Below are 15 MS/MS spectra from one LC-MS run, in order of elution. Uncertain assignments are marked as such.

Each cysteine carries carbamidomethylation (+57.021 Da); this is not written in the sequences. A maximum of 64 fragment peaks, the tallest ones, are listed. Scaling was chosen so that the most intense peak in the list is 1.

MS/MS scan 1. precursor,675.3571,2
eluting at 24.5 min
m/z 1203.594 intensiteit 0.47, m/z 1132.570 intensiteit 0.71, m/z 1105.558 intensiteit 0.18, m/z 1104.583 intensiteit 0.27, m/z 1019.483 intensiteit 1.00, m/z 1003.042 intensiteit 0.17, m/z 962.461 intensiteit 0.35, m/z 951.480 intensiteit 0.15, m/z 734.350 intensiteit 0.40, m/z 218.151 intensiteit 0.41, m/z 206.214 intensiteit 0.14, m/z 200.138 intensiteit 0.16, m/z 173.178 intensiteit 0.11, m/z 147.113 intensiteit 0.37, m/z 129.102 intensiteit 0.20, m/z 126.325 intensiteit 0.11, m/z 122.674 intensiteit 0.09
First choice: VRDYAEVEGIAK
Reliability: good, 90%
Explained intensity: 77%
Peaks accounted for:
* 147.113 = y1
* 218.151 = y2
* 734.350 = b6
* 962.461 = b8
* 1019.483 = b9
* 1132.570 = b10
* 1203.594 = b11
* 129.102 = y1-H2O
* 200.138 = y2-H2O

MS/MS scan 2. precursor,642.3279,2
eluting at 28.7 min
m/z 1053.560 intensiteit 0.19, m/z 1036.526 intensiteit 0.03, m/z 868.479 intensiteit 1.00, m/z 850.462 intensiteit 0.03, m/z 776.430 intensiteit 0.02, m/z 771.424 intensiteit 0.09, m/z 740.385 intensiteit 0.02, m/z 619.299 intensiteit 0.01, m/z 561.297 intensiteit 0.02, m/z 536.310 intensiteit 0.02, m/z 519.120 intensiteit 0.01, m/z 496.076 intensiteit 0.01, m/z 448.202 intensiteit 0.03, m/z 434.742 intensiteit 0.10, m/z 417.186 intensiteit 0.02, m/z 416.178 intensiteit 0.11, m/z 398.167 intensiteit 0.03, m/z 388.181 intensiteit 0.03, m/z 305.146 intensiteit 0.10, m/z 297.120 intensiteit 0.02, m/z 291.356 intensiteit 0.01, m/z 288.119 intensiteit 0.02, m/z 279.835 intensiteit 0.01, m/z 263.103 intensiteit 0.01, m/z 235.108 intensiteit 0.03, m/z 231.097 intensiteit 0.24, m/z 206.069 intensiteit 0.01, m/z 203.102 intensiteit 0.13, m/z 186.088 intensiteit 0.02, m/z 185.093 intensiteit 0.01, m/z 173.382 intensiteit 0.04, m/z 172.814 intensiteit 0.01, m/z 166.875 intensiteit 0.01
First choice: TEGQPPLLDEGK
Reliability: firm, 99%
Explained intensity: 84%
Peaks accounted for:
* 448.202 = y4
* 771.424 = y7
* 868.479 = y8
* 434.742 = y8²⁺
* 1053.560 = y10
* 231.097 = b2
* 288.119 = b3
* 416.178 = b4
* 850.462 = y8-H2O
* 1036.526 = y10-NH3
* 398.167 = b4-H2O
* 203.102 = a2
* 388.181 = a4
* 186.088 = int GQ
* 536.310 = int PPLLD

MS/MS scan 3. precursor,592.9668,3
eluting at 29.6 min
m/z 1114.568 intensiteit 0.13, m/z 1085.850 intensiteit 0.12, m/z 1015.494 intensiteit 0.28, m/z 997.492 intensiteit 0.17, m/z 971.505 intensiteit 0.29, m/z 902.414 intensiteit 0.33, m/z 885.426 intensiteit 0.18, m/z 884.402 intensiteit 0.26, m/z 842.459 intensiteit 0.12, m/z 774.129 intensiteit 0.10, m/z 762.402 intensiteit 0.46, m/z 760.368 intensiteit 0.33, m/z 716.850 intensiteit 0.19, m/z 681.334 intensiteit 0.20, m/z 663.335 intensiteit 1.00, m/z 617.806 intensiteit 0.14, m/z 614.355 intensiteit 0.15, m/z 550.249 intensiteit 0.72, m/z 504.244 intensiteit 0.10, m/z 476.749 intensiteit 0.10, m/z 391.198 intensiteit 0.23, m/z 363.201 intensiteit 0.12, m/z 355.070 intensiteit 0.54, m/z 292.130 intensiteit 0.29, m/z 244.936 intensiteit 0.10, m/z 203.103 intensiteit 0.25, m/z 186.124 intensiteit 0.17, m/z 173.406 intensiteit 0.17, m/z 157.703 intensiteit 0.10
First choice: EKLEEDGTLVLSNDSK
Reliability: good, 90%
Explained intensity: 46%
Peaks accounted for:
* 550.249 = y5
* 663.335 = y6
* 762.402 = y7
* 902.414 = b8
* 1015.494 = b9
* 1114.568 = b10
* 884.402 = b8-H2O
* 997.492 = b9-H2O

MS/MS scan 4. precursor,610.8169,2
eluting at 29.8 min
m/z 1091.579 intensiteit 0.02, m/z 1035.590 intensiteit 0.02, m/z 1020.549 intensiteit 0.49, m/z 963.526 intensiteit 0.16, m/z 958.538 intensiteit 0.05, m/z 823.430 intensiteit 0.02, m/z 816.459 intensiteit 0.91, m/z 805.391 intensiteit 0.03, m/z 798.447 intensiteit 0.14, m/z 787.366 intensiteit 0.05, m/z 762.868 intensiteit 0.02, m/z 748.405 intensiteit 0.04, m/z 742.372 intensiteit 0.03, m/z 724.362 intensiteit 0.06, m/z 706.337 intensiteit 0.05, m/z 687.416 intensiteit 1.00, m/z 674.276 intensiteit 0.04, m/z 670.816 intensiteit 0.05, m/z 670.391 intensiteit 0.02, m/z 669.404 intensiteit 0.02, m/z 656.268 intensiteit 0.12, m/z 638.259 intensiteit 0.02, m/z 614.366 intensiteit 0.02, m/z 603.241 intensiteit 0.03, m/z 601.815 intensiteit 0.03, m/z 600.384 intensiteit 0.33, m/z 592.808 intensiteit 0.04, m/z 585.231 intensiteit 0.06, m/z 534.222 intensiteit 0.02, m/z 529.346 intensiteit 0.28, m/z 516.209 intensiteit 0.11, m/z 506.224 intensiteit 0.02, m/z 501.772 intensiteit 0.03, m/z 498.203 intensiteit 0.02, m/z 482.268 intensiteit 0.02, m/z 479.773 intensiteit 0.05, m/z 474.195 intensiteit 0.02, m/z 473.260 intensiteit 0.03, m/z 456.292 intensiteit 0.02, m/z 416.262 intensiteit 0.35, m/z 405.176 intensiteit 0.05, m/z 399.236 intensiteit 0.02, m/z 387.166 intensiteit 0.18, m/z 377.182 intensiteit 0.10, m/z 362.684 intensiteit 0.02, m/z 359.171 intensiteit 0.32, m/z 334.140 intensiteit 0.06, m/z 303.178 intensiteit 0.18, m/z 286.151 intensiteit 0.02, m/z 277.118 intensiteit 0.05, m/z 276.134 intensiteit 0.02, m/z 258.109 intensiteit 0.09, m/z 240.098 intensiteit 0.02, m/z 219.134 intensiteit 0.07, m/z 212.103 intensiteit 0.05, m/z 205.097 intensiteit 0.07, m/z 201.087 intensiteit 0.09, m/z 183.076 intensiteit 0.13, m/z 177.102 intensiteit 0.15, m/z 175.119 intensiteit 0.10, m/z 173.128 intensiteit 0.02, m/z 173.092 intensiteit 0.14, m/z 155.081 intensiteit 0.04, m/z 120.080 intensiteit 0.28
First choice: EAGFESAIIQR
Reliability: firm, 99%
Explained intensity: 82%
Peaks accounted for:
* 175.119 = y1
* 303.178 = y2
* 416.262 = y3
* 529.346 = y4
* 600.384 = y5
* 687.416 = y6
* 816.459 = y7
* 963.526 = y8
* 482.268 = y8²⁺
* 1020.549 = y9
* 1091.579 = y10
* 201.087 = b2
* 258.109 = b3
* 405.176 = b4
* 534.222 = b5
* 286.151 = y2-NH3
* 399.236 = y3-NH3
* 669.404 = y6-H2O
* 670.391 = y6-NH3
* 798.447 = y7-H2O
* 473.260 = y8-H2O²⁺
* 501.772 = y9-H2O²⁺
* 183.076 = b2-H2O
* 240.098 = b3-H2O
* 387.166 = b4-H2O
* 516.209 = b5-H2O
* 603.241 = b6-H2O
* 674.276 = b7-H2O
* 787.366 = b8-H2O
* 173.092 = a2
* 377.182 = a4
* 506.224 = a5
* 601.815 = precursor-H2O²⁺
* 177.102 = int GF-CO
* 205.097 = int GF
* 276.134 = int AGF
* 277.118 = int FE
* 334.140 = int GFE
* 120.080 = Imm-F

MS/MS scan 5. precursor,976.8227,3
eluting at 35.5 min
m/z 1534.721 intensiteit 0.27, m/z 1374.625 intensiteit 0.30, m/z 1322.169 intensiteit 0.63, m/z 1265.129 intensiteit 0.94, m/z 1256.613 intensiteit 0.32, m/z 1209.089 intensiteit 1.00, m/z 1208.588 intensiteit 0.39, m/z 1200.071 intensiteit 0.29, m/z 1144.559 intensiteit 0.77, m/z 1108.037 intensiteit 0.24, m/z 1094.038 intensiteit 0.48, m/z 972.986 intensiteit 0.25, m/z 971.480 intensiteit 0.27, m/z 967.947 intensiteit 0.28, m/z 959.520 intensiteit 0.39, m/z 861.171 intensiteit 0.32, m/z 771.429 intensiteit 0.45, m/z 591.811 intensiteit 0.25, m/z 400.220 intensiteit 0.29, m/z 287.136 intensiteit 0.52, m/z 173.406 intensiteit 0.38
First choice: SAQILQTNQAYSMHQEVEVPLLDASR
Reliability: good, 90%
Explained intensity: 63%
Peaks accounted for:
* 771.429 = y7
* 972.986 = y17²⁺
* 1094.038 = y19²⁺
* 1144.559 = y20²⁺
* 1208.588 = y21²⁺
* 1265.129 = y22²⁺
* 287.136 = b3
* 400.220 = b4
* 1200.071 = y21-NH3²⁺
* 1256.613 = y22-NH3²⁺
* 1209.089 = y21²⁺ 13C

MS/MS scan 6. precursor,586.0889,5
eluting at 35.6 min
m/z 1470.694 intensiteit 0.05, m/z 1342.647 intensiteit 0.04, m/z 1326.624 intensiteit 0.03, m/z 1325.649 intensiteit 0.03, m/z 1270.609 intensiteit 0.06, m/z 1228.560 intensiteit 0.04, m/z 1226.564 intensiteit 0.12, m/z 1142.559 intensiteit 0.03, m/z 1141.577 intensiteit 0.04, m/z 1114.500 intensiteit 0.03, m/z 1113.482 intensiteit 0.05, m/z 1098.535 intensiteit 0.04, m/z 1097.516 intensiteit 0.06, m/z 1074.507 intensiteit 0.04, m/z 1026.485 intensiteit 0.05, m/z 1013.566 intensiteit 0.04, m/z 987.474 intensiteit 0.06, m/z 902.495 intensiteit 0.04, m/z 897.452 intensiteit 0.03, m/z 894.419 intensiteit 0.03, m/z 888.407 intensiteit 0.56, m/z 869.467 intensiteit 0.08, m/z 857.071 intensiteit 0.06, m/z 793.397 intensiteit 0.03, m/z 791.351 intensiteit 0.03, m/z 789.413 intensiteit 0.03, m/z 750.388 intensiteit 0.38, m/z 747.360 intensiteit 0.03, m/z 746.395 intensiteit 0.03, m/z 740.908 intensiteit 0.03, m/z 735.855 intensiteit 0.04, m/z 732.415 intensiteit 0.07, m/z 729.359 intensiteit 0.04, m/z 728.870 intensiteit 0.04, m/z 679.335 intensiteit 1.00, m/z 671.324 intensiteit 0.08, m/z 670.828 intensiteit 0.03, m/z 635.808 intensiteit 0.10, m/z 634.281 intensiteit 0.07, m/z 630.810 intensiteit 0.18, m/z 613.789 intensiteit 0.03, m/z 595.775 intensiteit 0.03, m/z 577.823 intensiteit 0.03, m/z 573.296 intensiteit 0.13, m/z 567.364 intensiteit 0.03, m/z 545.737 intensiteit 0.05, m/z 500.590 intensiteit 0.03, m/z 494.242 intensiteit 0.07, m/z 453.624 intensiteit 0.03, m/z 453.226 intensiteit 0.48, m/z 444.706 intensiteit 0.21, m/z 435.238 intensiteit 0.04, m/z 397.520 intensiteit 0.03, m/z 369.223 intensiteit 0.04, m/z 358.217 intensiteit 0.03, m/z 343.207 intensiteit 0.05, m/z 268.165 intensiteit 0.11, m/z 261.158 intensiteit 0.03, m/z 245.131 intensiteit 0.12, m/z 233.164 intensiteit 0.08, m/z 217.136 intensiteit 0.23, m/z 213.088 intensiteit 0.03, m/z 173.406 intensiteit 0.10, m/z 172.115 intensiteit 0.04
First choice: MILFQEHELEAEVPDFEHGGFKPAR
Reliability: firm, 99%
Explained intensity: 54%
Peaks accounted for:
* 343.207 = y3
* 732.415 = y7
* 869.467 = y8
* 435.238 = y8²⁺
* 573.296 = y10²⁺
* 630.810 = y11²⁺
* 679.335 = y12²⁺
* 453.226 = y12³⁺
* 728.870 = y13²⁺
* 793.397 = y14²⁺
* 857.071 = y22³⁺
* 245.131 = b2
* 358.217 = b3
* 1141.577 = b9
* 1270.609 = b10
* 635.808 = b10²⁺
* 671.324 = b11²⁺
* 1470.694 = b12
* 735.855 = b12²⁺
* 1228.560 = b21²⁺
* 894.419 = b23³⁺
* 670.828 = y12-NH3²⁺
* 1074.507 = y19-NH3²⁺
* 217.136 = a2
* 213.088 = int PD
* 233.164 = int LF-CO
* 261.158 = int LF

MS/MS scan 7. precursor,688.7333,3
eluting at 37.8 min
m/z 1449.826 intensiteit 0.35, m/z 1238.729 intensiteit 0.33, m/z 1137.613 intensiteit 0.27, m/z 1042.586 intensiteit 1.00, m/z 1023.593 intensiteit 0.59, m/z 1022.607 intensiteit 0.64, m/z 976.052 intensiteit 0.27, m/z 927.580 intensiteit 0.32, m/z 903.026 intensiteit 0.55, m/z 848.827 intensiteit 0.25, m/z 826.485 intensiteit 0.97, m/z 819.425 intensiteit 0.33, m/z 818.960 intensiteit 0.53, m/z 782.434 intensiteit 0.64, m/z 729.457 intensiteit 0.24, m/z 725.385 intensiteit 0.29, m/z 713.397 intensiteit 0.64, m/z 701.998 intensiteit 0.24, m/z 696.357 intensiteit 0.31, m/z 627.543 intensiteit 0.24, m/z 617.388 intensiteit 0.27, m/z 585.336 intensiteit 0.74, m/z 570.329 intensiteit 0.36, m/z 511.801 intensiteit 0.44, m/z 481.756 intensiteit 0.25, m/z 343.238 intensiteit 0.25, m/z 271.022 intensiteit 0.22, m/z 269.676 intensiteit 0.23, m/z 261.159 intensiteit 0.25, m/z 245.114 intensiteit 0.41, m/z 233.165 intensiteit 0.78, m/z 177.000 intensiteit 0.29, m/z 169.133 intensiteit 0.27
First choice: LFGGKLPTIDPVIQGANPVK
Reliability: good, 90%
Explained intensity: 55%
Peaks accounted for:
* 343.238 = y3
* 585.336 = y6
* 713.397 = y7
* 826.485 = y8
* 1022.607 = y10
* 511.801 = y10²⁺
* 1137.613 = y11
* 976.052 = y19²⁺
* 261.159 = b2
* 927.580 = b9
* 1042.586 = b10
* 570.329 = b11²⁺
* 1238.729 = b12
* 696.357 = y7-NH3
* 233.165 = a2

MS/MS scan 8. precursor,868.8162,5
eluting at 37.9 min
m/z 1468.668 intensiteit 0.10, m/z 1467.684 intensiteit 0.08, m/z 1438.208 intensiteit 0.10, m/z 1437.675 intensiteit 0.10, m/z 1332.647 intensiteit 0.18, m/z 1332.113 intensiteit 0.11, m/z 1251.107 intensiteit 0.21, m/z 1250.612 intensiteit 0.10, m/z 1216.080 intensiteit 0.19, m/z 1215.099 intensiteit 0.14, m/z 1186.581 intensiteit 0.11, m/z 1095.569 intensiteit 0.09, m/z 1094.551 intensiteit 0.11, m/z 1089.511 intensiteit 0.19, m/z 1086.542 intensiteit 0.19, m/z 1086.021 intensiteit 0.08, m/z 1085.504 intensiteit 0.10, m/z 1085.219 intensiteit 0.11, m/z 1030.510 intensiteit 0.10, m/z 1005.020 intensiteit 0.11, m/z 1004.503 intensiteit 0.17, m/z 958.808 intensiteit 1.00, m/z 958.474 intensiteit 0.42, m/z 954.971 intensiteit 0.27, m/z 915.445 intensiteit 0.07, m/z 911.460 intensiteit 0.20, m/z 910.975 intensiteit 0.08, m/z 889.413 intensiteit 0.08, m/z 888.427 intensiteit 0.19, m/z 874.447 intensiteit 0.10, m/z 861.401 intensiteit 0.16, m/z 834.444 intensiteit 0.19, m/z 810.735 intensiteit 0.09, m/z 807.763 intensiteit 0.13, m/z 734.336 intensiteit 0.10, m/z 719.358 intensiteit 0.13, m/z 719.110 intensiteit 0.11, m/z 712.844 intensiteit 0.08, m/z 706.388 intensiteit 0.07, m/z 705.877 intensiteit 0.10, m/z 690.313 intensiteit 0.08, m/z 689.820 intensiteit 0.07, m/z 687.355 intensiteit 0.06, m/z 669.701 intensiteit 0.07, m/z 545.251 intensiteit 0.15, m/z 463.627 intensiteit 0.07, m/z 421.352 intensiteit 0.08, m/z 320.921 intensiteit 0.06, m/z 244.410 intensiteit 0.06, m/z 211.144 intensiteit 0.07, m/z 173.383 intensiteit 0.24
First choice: TTLHGFGM[Oxidation]LDYGSAPIYAGSNYVSPQLHHDPYPYSVAAAR
Reliability: good, 90%
Explained intensity: 58%
Peaks accounted for:
* 834.444 = y8
* 1094.551 = y10
* 911.460 = y16²⁺
* 954.971 = y17²⁺
* 1004.503 = y18²⁺
* 1086.021 = y19²⁺
* 1186.581 = y21²⁺
* 1215.099 = y22²⁺
* 1250.612 = y23²⁺
* 1332.113 = y24²⁺
* 888.427 = y24³⁺
* 958.474 = y26³⁺
* 861.401 = b8
* 1089.511 = b10
* 545.251 = b10²⁺
* 1467.684 = b14
* 734.336 = b14²⁺
* 1085.504 = b21²⁺
* 689.820 = b13-H2O²⁺
* 211.144 = int PI
* 958.808 = y26³⁺ 13C
* 1251.107 = y23²⁺ 13C

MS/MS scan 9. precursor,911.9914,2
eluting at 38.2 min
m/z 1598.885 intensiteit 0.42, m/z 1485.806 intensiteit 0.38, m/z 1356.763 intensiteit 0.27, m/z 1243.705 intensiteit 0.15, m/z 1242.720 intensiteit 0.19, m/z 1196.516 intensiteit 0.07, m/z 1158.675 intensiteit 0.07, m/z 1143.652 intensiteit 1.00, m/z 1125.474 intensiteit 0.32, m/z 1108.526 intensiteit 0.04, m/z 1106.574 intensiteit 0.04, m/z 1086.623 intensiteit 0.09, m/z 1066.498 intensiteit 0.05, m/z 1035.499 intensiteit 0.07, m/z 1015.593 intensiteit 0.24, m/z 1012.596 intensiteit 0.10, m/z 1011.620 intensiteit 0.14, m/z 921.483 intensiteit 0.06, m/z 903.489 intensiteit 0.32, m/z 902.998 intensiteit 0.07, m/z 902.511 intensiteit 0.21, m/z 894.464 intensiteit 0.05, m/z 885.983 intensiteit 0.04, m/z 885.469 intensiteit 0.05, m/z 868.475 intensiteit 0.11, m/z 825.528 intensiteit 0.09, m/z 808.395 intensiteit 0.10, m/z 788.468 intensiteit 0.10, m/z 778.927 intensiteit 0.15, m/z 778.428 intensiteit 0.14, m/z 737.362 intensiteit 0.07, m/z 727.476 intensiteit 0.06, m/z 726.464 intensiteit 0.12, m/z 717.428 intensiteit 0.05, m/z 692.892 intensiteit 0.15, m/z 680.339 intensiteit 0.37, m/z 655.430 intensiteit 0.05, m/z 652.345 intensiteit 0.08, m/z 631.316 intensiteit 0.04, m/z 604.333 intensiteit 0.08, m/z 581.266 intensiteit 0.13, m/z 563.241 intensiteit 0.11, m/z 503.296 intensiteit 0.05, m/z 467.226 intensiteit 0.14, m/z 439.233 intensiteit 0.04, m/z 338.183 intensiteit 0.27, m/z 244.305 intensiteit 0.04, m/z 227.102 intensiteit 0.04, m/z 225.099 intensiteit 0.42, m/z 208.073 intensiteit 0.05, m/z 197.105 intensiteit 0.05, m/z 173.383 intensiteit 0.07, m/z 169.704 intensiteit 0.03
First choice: SHLENVGALNALTQLSR
Reliability: firm, 99%
Explained intensity: 69%
Peaks accounted for:
* 503.296 = y4
* 717.428 = y6
* 788.468 = y7
* 902.511 = y8
* 1015.593 = y9
* 1086.623 = y10
* 1143.652 = y11
* 1242.720 = y12
* 1356.763 = y13
* 1485.806 = y14
* 1598.885 = y15
* 868.475 = y16²⁺
* 225.099 = b2
* 338.183 = b3
* 467.226 = b4
* 581.266 = b5
* 680.339 = b6
* 737.362 = b7
* 808.395 = b8
* 921.483 = b9
* 1106.574 = b11
* 652.345 = b13-NH3²⁺
* 197.105 = a2
* 439.233 = a4
* 902.998 = precursor-H2O²⁺
* 903.489 = precursor-NH3²⁺

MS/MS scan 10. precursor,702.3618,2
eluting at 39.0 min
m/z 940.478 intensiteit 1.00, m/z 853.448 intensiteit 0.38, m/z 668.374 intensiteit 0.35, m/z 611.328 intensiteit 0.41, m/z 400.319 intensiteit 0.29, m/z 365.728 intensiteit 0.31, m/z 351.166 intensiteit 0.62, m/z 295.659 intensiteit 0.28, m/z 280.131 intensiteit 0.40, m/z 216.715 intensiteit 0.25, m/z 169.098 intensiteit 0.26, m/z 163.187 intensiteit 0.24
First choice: [Gln->pyro-Glu]-QAPALSGQSLYSAK
Reliability: good, 90%
Explained intensity: 71%
Peaks accounted for:
* 668.374 = y6
* 853.448 = y8
* 940.478 = y9
* 611.328 = y12²⁺
* 280.131 = b3
* 351.166 = b4
* 169.098 = int AP

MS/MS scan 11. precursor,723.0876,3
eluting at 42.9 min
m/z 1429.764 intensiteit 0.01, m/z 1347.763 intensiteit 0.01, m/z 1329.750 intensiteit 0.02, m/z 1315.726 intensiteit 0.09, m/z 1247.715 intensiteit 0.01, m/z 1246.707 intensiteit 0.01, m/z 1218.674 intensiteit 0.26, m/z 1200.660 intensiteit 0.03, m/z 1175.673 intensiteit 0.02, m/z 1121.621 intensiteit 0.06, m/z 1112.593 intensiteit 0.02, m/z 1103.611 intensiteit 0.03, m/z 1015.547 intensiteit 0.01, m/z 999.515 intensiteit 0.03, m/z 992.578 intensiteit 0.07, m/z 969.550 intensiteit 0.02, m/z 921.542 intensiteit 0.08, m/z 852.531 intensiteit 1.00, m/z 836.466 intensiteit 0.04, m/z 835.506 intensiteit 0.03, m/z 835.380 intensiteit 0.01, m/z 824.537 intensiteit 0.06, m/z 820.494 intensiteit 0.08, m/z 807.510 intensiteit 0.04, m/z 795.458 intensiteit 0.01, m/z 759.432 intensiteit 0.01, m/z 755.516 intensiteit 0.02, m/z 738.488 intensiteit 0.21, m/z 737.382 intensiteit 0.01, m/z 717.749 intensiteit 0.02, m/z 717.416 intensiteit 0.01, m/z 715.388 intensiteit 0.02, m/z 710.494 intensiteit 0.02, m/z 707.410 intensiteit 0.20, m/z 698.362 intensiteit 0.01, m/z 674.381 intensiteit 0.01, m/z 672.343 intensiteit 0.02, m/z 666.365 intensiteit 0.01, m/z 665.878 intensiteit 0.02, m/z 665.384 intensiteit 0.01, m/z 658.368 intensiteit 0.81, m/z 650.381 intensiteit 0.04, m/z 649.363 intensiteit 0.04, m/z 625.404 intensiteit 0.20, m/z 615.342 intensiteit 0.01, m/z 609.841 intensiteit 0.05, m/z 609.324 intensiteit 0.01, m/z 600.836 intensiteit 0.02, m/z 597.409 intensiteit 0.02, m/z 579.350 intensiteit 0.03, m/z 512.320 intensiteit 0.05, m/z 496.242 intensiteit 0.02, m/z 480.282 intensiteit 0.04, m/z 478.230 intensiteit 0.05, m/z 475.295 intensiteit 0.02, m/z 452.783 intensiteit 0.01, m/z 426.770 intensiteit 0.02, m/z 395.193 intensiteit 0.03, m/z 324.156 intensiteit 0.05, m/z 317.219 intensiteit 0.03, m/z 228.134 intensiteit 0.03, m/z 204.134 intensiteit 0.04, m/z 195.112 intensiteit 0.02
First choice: RIELILNPPEATLGAVYLGK
Reliability: firm, 99%
Explained intensity: 92%
Peaks accounted for:
* 204.134 = y2
* 317.219 = y3
* 480.282 = y4
* 579.350 = y5
* 707.410 = y7
* 820.494 = y8
* 921.542 = y9
* 992.578 = y10
* 1121.621 = y11
* 1218.674 = y12
* 609.841 = y12²⁺
* 1315.726 = y13
* 658.368 = y13²⁺
* 1429.764 = y14
* 715.388 = y14²⁺
* 512.320 = b4
* 625.404 = b5
* 738.488 = b6
* 852.531 = b7
* 426.770 = b7²⁺
* 475.295 = b8²⁺
* 1175.673 = b10
* 1246.707 = b11
* 1347.763 = b12
* 674.381 = b12²⁺
* 759.432 = b14²⁺
* 1103.611 = y11-H2O
* 1200.660 = y12-H2O
* 600.836 = y12-H2O²⁺
* 649.363 = y13-H2O²⁺
* 835.506 = b7-NH3
* 1329.750 = b12-H2O
* 665.384 = b12-H2O²⁺
* 665.878 = b12-NH3²⁺
* 597.409 = a5
* 710.494 = a6
* 824.537 = a7
* 717.416 = precursor-NH3³⁺
* 195.112 = int PP
* 228.134 = int LN
* 324.156 = int PPE
* 395.193 = int PPEA
* 496.242 = int PPEAT
* 609.324 = int PPEATL
* 717.749 = precursor-NH3³⁺ 13C
* 1247.715 = b11 13C

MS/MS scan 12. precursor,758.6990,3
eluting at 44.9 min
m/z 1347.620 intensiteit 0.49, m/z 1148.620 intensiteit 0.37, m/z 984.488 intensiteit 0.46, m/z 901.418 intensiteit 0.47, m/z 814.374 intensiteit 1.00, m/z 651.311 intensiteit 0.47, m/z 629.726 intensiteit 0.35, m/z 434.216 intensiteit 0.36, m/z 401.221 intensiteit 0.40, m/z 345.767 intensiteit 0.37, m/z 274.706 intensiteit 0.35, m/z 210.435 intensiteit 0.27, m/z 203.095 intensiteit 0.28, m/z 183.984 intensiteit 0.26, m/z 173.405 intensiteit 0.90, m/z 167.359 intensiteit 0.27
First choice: LEVDDTEVLFEGLYSYPER
Reliability: good, 90%
Explained intensity: 47%
Peaks accounted for:
* 401.221 = y3
* 651.311 = y5
* 814.374 = y6
* 984.488 = y8
* 901.418 = b8
* 1347.620 = b12

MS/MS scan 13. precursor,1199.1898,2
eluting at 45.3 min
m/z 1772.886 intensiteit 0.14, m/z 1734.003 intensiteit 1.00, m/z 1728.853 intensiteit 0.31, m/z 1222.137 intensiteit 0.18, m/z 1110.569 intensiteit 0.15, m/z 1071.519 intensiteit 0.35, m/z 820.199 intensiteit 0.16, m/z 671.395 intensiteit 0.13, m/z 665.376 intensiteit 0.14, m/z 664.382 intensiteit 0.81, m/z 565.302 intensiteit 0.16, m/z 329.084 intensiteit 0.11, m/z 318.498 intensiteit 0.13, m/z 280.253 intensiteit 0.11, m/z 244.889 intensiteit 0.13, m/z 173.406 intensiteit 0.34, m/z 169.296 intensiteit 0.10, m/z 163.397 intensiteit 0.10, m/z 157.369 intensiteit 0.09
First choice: HASIVGVPPLLPSAGGITLLEEVK
Reliability: tentative, 60%
Not ruled out: anything else (tentative, 40%)
Peaks accounted for:
* 1734.003 = y17
* 565.302 = b6
* 664.382 = b7

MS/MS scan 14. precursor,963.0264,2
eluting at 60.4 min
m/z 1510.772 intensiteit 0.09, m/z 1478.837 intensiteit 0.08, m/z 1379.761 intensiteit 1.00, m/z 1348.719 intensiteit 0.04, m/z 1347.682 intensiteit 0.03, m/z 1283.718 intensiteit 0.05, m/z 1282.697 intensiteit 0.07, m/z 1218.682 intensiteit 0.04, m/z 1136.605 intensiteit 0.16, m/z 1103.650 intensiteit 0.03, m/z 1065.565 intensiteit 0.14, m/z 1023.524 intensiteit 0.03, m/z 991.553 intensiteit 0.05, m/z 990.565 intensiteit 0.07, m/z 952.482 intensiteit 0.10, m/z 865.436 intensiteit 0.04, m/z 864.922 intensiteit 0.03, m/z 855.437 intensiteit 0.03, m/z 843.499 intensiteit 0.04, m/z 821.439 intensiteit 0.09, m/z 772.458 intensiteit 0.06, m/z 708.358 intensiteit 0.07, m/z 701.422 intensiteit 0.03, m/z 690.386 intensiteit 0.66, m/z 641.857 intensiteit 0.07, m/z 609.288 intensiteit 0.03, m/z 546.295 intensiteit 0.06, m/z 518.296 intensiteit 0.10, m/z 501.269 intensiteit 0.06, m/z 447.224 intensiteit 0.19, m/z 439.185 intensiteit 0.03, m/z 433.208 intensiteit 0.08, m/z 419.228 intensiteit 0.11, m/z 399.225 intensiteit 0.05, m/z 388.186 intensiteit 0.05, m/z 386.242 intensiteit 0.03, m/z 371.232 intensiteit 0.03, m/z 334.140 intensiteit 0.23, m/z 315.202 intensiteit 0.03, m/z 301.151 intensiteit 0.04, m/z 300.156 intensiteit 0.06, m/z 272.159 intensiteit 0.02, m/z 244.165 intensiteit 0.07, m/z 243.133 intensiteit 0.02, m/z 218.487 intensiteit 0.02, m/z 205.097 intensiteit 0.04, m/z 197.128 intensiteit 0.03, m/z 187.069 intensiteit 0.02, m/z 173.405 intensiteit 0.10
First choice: FGEIVPPEDVAVIMIAPK
Reliability: good, 90%
Explained intensity: 65%
Peaks accounted for:
* 244.165 = y2
* 315.202 = y3
* 1282.697 = y12
* 641.857 = y12²⁺
* 1379.761 = y13
* 690.386 = y13²⁺
* 1478.837 = y14
* 205.097 = b2
* 334.140 = b3
* 447.224 = b4
* 546.295 = b5
* 1348.719 = b13-H2O
* 419.228 = a4
* 518.296 = a5
* 197.128 = int VP
* 243.133 = int EI
* 300.156 = int GEI
* 399.225 = int GEIV
* 439.185 = int PPED
* 609.288 = int PPEDVA

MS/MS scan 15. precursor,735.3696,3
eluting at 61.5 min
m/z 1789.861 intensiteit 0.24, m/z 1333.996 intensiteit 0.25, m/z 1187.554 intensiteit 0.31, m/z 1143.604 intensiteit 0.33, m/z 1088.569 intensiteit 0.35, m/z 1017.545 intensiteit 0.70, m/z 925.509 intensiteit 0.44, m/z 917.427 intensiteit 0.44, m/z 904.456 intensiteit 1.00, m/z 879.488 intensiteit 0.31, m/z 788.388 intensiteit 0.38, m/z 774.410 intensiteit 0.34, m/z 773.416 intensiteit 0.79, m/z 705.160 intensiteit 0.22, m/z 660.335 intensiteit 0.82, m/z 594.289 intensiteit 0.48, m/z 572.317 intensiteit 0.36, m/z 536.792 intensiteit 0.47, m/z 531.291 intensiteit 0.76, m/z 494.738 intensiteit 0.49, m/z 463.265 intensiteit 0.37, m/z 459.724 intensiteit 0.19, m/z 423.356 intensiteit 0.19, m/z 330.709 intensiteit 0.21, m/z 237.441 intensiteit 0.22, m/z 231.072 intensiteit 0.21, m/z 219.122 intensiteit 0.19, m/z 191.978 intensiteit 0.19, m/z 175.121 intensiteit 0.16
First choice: M[Oxidation]VEALVEEAQAIMLEGVEAR
Reliability: good, 90%
Explained intensity: 50%
Peaks accounted for:
* 175.121 = y1
* 531.291 = y5
* 660.335 = y6
* 773.416 = y7
* 904.456 = y8
* 1017.545 = y9
* 1088.569 = y10
* 788.388 = b7
* 917.427 = b8
* 1187.554 = b11

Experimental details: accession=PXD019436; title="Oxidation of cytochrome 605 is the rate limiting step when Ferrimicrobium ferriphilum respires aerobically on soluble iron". Derived from Ferrimicrobium acidiphilum DSM 19497. Conditions of this sample: strain: DSM 19497; material: cells. Digestion enzyme: trypsin. Recorded with HCD fragmentation (instrument: Orbitrap Fusion).